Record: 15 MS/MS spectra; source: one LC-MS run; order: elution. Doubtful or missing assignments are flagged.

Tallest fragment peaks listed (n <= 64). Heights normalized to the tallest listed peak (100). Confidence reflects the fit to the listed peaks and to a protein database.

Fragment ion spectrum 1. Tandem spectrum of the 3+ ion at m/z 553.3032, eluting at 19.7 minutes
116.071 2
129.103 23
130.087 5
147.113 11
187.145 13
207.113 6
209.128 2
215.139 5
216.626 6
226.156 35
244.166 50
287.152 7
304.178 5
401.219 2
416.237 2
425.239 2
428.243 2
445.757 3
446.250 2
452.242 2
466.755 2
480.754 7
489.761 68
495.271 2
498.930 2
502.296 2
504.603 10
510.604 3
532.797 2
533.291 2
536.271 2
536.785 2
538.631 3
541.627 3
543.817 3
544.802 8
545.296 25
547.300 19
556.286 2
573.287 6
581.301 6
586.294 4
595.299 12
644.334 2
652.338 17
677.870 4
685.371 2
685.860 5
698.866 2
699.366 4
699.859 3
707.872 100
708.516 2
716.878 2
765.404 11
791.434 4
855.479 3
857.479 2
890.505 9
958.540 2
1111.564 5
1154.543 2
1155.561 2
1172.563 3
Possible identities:
#1 FRHGFREGTTPKPK	0.90
Modifications: none | Formula: C75H116N24O19 | Mass error: +1.8 ppm | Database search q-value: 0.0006 | From protein: Large ribosomal subunit protein eL37 (Rpl37, Q9D823) | Precursor neutral mass: 1656.888 Da
Explained peaks: y1 = 147.113, y2 = 244.166, y8 = 857.479, y12++ = 677.870, b2 = 304.178, b6++ = 401.219, b10++ = 595.299, b12++ = 707.872, y1-H2O = 129.103, y1-NH3 = 130.087, y2-H2O = 226.156, b2-NH3 = 287.152, b10-NH3 = 1172.563, b10-H2O++ = 586.294, b12-H2O++ = 698.866, b12-NH3++ = 699.366, precursor-H2O+++ = 547.300

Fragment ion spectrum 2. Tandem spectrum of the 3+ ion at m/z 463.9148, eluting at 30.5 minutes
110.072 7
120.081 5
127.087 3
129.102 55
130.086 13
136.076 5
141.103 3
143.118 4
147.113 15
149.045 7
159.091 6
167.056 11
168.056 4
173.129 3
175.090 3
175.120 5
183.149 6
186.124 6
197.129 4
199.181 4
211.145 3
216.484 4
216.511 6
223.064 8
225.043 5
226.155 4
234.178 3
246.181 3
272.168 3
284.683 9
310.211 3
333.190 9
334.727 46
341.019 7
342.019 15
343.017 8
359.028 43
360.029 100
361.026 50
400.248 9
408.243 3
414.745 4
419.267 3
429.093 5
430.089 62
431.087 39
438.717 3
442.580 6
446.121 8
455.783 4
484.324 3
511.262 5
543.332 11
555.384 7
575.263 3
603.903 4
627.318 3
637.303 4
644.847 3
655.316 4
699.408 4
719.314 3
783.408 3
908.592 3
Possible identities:
#1 GM(ox)RVDGSKPIWK	0.90
Modifications: oxidation on M2 | Formula: C61H100N18O17S | Mass error: -0.6 ppm | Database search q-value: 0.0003 | From protein: FMR1-interacting protein NUFIP2 (Nufip2, Q5F2E7) | Precursor neutral mass: 1388.723 Da
Explained peaks: y1 = 147.113, y2 = 333.190, y4 = 543.332, y4++ = 272.168, y7++ = 408.243, b5 = 575.263, b7 = 719.314, y1-H2O = 129.102, y1-NH3 = 130.086, b5-CH4SO = 511.262, b7-CH4SO = 655.316, b8-CH4SO = 783.408, precursor-CH4SO+++ = 442.580, immonium W = 159.091

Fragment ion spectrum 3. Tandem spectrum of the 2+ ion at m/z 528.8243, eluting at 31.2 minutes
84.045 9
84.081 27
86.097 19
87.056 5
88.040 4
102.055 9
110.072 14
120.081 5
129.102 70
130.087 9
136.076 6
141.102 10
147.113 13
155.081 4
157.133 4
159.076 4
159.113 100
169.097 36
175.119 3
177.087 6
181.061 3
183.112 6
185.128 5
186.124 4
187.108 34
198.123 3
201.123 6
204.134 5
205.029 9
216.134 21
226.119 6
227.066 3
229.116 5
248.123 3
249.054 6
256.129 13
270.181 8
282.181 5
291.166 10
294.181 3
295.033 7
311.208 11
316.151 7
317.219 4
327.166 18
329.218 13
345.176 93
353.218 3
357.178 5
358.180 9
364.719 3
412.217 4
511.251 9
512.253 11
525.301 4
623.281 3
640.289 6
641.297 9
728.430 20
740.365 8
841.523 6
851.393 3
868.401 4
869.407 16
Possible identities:
#1 SKLPNTVLGK	0.99
Modifications: none | Formula: C47H85N13O14 | Mass error: +0.1 ppm | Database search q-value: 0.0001 | From protein: EH domain-containing protein 1 (Ehd1, Q9WVK4) | Precursor neutral mass: 1055.634 Da
Explained peaks: y1 = 147.113, y2 = 204.134, y3 = 317.219, y7 = 728.430, y7++ = 364.719, b2 = 216.134, b3 = 329.218, y1-H2O = 129.102, y1-NH3 = 130.087, y2-H2O = 186.124, y2-NH3 = 187.108, b2-H2O = 198.123, b3-H2O = 311.208, internal VLG = 270.181, internal PNTV = 412.217, internal PNTVL = 525.301, immonium K-NH3 = 84.081, immonium L/I = 86.097, immonium N = 87.056
Probable co-eluting peptide: SVEVEGYGSK [z=2] - y3 = 291.166, b3 = 316.151, y5 = 511.251, y6 = 640.289, y8 = 868.401

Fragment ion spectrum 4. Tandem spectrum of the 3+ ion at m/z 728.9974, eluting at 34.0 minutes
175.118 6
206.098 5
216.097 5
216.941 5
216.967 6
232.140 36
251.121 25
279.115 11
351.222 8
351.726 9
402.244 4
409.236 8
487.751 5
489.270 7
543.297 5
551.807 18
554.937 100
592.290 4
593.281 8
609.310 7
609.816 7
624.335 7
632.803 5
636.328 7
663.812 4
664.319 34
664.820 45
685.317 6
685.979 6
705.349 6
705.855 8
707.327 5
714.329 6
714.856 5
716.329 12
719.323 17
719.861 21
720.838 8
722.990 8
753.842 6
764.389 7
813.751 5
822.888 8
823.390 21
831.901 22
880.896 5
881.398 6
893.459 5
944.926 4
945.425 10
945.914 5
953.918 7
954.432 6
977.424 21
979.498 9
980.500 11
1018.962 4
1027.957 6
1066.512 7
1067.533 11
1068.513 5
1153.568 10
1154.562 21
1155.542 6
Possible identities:
#1 MFEDPETTRQMQSTRDGR	0.60
#2 something unlisted	0.40
Precursor neutral mass: 2183.970 Da
Explained peaks: y1 = 175.118, y2 = 232.140, y14++ = 831.901, y15+++ = 593.281, y17+++ = 685.317, b2 = 279.115, b16++ = 977.424, y14-H2O++ = 822.888, y14-NH3++ = 823.390, y15-NH3++ = 880.896, y16-H2O++ = 944.926, y16-NH3++ = 945.425, y17-NH3++ = 1018.962, a2 = 251.121, precursor-H2O+++ = 722.990, y15-NH3++ iso1 = 881.398

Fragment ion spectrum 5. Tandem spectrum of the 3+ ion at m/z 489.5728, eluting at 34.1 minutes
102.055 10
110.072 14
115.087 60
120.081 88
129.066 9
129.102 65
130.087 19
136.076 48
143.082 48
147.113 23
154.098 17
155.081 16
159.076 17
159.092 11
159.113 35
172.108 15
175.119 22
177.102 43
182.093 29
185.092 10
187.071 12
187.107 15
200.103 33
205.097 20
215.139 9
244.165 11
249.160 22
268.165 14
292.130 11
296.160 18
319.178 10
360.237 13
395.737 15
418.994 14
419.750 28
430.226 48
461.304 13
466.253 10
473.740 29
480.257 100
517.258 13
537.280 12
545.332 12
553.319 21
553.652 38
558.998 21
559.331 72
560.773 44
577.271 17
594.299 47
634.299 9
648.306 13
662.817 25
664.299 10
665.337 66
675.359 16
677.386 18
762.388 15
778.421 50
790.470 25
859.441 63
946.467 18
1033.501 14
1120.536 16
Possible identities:
#1 AAGFSSSPSWEGRK	0.99
Modifications: none | Formula: C64H95N19O21 | Mass error: +1.1 ppm | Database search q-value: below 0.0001 | From protein: ATP-dependent RNA helicase DHX29 (Dhx29, Q6PGC1) | Precursor neutral mass: 1465.697 Da
Explained peaks: y1 = 147.113, y3 = 360.237, y5 = 675.359, y6 = 762.388, y7 = 859.441, y7++ = 430.226, y8 = 946.467, y8++ = 473.740, y9 = 1033.501, y9++ = 517.258, y10 = 1120.536, y10++ = 560.773, y11++ = 634.299, y12++ = 662.817, b2 = 143.082, b3 = 200.103, y1-H2O = 129.102, y1-NH3 = 130.087, b3-H2O = 182.093, a2 = 115.087, a3 = 172.108, internal GFS = 292.130, immonium E = 102.055, immonium F = 120.081, immonium W = 159.092

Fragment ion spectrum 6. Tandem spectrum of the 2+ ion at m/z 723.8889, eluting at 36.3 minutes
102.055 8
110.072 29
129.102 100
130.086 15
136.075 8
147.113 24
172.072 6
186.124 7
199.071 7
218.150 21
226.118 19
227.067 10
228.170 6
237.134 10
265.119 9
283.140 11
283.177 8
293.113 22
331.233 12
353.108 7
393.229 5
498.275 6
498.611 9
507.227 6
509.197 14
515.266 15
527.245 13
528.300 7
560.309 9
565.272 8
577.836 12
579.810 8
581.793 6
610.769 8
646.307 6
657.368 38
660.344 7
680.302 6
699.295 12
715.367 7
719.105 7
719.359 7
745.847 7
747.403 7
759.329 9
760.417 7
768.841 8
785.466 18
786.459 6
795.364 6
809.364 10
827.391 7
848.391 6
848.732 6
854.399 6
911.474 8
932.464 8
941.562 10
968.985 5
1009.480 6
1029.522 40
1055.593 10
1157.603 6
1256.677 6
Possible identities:
#1 YEVNGVKPSIGQR	0.99
Modifications: none | Formula: C63H103N19O20 | Mass error: +0.4 ppm | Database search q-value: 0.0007 | From protein: Bone morphogenetic protein 1 (Bmp1, P98063) | Precursor neutral mass: 1445.763 Da
Explained peaks: y5 = 560.309, y6 = 657.368, y7 = 785.466, y7++ = 393.229, y9 = 941.562, y10 = 1055.593, y10++ = 528.300, y11++ = 577.836, b2 = 293.113, a2 = 265.119, precursor-NH3++ = 715.367, immonium E = 102.055, immonium Y = 136.075

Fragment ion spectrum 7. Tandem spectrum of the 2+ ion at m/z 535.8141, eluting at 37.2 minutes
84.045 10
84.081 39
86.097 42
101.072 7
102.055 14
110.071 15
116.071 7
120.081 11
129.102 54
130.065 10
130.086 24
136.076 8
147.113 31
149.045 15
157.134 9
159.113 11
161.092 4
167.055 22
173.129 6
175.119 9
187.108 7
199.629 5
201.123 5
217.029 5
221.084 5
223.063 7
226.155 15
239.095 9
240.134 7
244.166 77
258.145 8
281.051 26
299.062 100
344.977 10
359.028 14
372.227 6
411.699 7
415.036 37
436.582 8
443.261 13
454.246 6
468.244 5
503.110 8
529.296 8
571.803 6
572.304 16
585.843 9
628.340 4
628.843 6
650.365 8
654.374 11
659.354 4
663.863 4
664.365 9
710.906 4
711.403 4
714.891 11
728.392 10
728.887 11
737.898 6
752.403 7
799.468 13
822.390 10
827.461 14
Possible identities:
#1 REELLSVPK	0.90
Modifications: none | Formula: C47H83N13O15 | Mass error: +0.5 ppm | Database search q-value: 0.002 | Precursor neutral mass: 1069.614 Da
Explained peaks: y1 = 147.113, y2 = 244.166, b6 = 728.392, b7 = 827.461, y1-H2O = 129.102, y1-NH3 = 130.086, y2-H2O = 226.155, b8-NH3++ = 454.246, a7 = 799.468, immonium E-H2O = 84.045, immonium K-NH3 = 84.081, immonium L/I = 86.097, immonium E = 102.055

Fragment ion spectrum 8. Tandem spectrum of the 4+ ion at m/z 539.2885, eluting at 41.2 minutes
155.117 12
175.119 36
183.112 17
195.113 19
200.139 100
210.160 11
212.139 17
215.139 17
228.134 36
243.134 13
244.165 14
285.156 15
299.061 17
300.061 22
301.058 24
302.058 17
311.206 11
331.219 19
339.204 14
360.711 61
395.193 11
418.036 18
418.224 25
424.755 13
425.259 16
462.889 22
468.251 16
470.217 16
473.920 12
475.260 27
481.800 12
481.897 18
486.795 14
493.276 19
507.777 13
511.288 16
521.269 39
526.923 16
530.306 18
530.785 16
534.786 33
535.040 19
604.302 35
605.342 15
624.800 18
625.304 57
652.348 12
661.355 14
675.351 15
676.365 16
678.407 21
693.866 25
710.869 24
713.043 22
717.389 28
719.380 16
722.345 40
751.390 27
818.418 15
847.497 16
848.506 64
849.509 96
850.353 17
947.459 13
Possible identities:
#1 QAEAERARQVQVALETAQR	0.90
Modifications: none | Formula: C88H152N32O31 | Mass error: -2.4 ppm | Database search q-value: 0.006 | From protein: Plectin (Plec, Q9QXS1) | Precursor neutral mass: 2153.125 Da
Explained peaks: y1 = 175.119, y4 = 475.260, y5 = 604.302, y6 = 717.389, y17+++ = 652.348, b13++ = 719.380, b12-NH3++ = 675.351, b13-NH3++ = 710.869, precursor-H2O++++ = 534.786, precursor-NH3++++ = 535.040

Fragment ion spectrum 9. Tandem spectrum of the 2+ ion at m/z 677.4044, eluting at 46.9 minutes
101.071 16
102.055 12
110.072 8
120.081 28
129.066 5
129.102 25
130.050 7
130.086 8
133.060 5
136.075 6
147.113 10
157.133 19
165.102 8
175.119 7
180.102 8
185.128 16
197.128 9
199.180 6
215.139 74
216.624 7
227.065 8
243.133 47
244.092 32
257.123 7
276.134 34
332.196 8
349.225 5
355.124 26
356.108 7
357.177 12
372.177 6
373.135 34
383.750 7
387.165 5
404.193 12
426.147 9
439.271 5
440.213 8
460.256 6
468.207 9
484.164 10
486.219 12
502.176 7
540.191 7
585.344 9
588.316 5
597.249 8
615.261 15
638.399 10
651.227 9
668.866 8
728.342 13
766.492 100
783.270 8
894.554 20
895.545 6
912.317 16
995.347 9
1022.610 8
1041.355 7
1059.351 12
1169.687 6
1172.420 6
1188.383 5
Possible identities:
#1 AIFQQPPLGVRK	0.90
Modifications: none | Formula: C63H104N18O15 | Mass error: +1.0 ppm | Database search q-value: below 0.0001 | Precursor neutral mass: 1352.794 Da
Explained peaks: y1 = 147.113, y7 = 766.492, y7++ = 383.750, y8 = 894.554, y9 = 1022.610, y10 = 1169.687, y10++ = 585.344, b2 = 185.128, b3 = 332.196, b4 = 460.256, b5 = 588.316, y1-H2O = 129.102, y1-NH3 = 130.086, y8-NH3++ = 439.271, a2 = 157.133, internal FQQ = 404.193, immonium Q = 101.071, immonium F = 120.081

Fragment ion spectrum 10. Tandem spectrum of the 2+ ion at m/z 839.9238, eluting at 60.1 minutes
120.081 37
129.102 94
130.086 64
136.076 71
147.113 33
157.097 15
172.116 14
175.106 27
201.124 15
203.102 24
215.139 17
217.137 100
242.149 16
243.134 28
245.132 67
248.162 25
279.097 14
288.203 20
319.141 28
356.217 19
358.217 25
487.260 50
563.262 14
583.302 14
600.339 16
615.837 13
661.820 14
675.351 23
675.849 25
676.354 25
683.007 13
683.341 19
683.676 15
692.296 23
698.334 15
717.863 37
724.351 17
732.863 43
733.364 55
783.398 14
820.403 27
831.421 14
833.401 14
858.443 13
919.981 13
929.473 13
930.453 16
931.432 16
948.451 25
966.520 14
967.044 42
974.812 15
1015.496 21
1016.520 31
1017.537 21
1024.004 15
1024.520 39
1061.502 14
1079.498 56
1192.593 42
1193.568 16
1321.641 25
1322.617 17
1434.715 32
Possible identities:
#1 MILEIMQKEADETK	0.99
Modifications: none | Formula: C71H123N17O25S2 | Mass error: +0.8 ppm | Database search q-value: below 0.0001 | From protein: Insulin-like growth factor 2 mRNA-binding protein 2 (Igf2bp2, Q5SF07) | Precursor neutral mass: 1677.833 Da
Explained peaks: y1 = 147.113, y2 = 248.162, y5 = 563.262, y6 = 692.296, y7 = 820.403, y8 = 948.451, y9 = 1079.498, y10 = 1192.593, y11 = 1321.641, y12 = 1434.715, y12++ = 717.863, b2 = 245.132, b3 = 358.217, b4 = 487.260, b5 = 600.339, y1-H2O = 129.102, y1-NH3 = 130.086, y8-H2O = 930.453, y8-NH3 = 931.432, y9-H2O = 1061.502, a2 = 217.137, precursor-NH3++ = 831.421, internal LE-CO = 215.139, internal LE = 243.134, internal ILE = 356.217

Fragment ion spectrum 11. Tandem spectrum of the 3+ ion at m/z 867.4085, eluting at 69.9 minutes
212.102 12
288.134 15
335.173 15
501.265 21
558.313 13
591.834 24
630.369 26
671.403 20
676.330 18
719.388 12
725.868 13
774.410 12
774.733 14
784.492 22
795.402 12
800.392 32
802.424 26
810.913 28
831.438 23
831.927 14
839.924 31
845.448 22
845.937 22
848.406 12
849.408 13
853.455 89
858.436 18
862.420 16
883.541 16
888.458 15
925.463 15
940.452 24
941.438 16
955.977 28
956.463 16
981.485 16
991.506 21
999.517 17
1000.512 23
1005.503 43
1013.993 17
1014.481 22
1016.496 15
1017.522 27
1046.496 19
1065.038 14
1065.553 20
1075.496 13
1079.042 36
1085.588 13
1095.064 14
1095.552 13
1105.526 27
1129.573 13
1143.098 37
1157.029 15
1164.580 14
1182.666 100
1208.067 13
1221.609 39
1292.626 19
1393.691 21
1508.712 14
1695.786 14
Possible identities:
#1 WTGTQFGQWDTAGFENEEQKLK	0.90
Modifications: none | Formula: C117H166N30O38 | Mass error: +2.2 ppm | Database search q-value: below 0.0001 | From protein: Lysine-rich nucleolar protein 1 (Knop1, Q9Z2Q2) | Precursor neutral mass: 2599.204 Da
Explained peaks: y8 = 1017.522, y9 = 1164.580, y10 = 1221.609, y11 = 1292.626, y12 = 1393.691, y13 = 1508.712, y16++ = 940.452, y17++ = 1013.993, y20++ = 1157.029, b2 = 288.134, y8-H2O = 999.517, y8-NH3 = 1000.512

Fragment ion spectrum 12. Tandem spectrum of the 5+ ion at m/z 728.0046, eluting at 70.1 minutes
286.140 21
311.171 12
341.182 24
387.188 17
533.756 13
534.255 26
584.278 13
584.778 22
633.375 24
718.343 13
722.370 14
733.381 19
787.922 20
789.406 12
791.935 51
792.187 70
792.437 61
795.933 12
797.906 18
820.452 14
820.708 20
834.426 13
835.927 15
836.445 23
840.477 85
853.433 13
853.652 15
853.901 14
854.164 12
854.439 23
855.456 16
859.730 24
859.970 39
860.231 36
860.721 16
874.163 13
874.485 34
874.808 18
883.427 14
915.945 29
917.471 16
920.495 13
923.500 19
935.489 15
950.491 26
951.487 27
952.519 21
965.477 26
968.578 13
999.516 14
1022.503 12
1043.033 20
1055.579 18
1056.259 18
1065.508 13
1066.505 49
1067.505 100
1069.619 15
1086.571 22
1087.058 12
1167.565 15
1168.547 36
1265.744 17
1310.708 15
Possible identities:
#1 SISALPVNPHPVPPRGPTDLPPMPVTKPIQMVPR	0.60
#2 something unlisted	0.40
Precursor neutral mass: 3634.987 Da
Explained peaks: y7 = 840.477, y8 = 968.578, y9 = 1069.619, y11 = 1265.744, y11++ = 633.375, y24++ = 1310.708, y24+++ = 874.163, y29+++ = 1055.579, b4-H2O = 341.182, b10-NH3 = 999.516

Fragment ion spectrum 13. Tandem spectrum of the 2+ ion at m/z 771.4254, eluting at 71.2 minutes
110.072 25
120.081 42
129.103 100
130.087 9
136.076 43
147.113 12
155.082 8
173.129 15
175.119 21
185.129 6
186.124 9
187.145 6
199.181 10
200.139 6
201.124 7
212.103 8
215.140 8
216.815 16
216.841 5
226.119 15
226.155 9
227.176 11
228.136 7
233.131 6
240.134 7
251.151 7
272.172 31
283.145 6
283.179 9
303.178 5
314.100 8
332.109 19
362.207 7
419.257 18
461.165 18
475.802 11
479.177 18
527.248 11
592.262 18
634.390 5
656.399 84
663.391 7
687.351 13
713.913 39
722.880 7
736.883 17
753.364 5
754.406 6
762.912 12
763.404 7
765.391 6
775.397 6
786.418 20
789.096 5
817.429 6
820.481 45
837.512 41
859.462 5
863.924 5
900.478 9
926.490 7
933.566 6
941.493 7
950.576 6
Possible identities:
#1 DDTFLLPAPLQRR	0.99
Modifications: none | Formula: C69H112N20O20 | Mass error: +0.0 ppm | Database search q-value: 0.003 | From protein: TATA-box binding protein associated factor 4 (Taf4, E9QAP7) | Precursor neutral mass: 1540.836 Da
Explained peaks: y1 = 175.119, y7 = 837.512, y7++ = 419.257, y8++ = 475.802, y11++ = 656.399, y12++ = 713.913, b3 = 332.109, b4 = 479.177, b5 = 592.262, y7-NH3 = 820.481, y8-NH3 = 933.566, b3-H2O = 314.100, b4-H2O = 461.165, precursor-NH3++ = 762.912, internal LL-CO = 199.181, internal LL = 227.176, internal TFL = 362.207, internal PAPLQR = 663.391, immonium F = 120.081

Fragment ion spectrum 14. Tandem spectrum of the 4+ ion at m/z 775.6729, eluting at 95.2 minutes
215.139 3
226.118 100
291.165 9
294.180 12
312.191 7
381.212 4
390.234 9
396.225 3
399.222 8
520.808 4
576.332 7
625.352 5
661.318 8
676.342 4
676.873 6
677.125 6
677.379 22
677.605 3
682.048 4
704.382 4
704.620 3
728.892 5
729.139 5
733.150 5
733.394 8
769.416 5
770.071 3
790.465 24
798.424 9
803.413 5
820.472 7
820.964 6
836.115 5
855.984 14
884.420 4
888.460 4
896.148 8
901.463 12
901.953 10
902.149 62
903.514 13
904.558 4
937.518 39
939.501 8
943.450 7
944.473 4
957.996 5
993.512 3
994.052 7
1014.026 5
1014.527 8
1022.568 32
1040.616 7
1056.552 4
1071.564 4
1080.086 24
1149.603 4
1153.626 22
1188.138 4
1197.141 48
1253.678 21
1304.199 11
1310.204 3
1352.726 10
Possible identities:
#1 GLPQPTISFDGIYANVRMVHILTSVVGSK	0.99
Modifications: none | Formula: C140H227N37O40S | Mass error: +1.2 ppm | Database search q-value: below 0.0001 | From protein: Ataxin-2 (Atxn2, O70305) | Precursor neutral mass: 3098.662 Da
Explained peaks: y3 = 291.165, y4 = 390.234, y6 = 576.332, y7 = 677.379, y8 = 790.465, y10 = 1040.616, y10++ = 520.808, y15++ = 820.472, y16++ = 855.984, y17++ = 937.518, y17+++ = 625.352, y18++ = 994.052, y19++ = 1022.568, y19+++ = 682.048, y20++ = 1080.086, y21++ = 1153.626, y21+++ = 769.416, y22++ = 1197.141, y22+++ = 798.424, y23++ = 1253.678, y23+++ = 836.115, y24++ = 1304.199, y25++ = 1352.726, y25+++ = 902.149, b4 = 396.225, b10 = 1056.552, y20-NH3++ = 1071.564, y22-H2O++ = 1188.138, internal TI = 215.139, internal PQ = 226.118, internal PTI-H2O = 294.180, internal PTI = 312.191, internal PTIS = 399.222, internal PTISFD = 661.318

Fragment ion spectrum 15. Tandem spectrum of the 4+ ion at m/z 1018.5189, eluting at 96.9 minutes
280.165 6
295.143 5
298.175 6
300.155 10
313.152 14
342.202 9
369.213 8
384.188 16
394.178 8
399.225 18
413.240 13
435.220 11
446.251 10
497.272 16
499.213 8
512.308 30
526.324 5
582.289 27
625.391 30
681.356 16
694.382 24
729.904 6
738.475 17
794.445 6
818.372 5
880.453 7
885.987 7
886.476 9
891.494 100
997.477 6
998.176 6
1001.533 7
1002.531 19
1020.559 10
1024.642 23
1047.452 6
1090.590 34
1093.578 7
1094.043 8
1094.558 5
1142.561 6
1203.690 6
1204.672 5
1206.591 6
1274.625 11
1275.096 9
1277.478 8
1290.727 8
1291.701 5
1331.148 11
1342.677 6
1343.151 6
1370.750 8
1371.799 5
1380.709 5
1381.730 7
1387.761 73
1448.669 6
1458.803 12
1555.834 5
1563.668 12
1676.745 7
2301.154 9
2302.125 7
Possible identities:
#1 IDLAVLLGKTPSSMENDSSNLDPSQAPSLAQPLVFSNSK	0.90
Modifications: none | Formula: C176H288N46O62S | Mass error: -1.3 ppm | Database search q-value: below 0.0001 | Precursor neutral mass: 4070.046 Da
Explained peaks: y4 = 435.220, y5 = 582.289, y6 = 681.356, y7 = 794.445, y8 = 891.494, y8++ = 446.251, y10 = 1090.590, y13 = 1387.761, y13++ = 694.382, y14 = 1458.803, y14++ = 729.904, b3 = 342.202, b4 = 413.240, b5 = 512.308, b6 = 625.391, b7 = 738.475, b10 = 1024.642, b15 = 1555.834, y9-H2O = 1001.533, y9-NH3 = 1002.531, b22-NH3++ = 1142.561, internal PSL-H2O = 280.165, internal PSQ-H2O = 295.143, internal PSL = 298.175, internal DLA = 300.155, internal PSQ = 313.152, internal APSL = 369.213, internal PSQA = 384.188, internal DLAV = 399.225, internal PSLAQ = 497.272

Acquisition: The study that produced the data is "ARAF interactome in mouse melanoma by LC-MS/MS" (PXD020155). Sampled organism(s): Mus musculus. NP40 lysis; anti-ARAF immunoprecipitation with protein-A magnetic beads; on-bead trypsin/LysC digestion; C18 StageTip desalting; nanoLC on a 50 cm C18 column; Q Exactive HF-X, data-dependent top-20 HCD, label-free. Experimental condition: strain: NRAS-mutated mouse melanoma cells; material: cultured melanoma cells; medium: HAM F-12 with 10% fetal bovine serum; extract: anti-ARAF immunoprecipitation, on-bead tryptic digest. Protease for the digest: trypsin. Fragmentation: HCD; instrument: Q Exactive HF-X.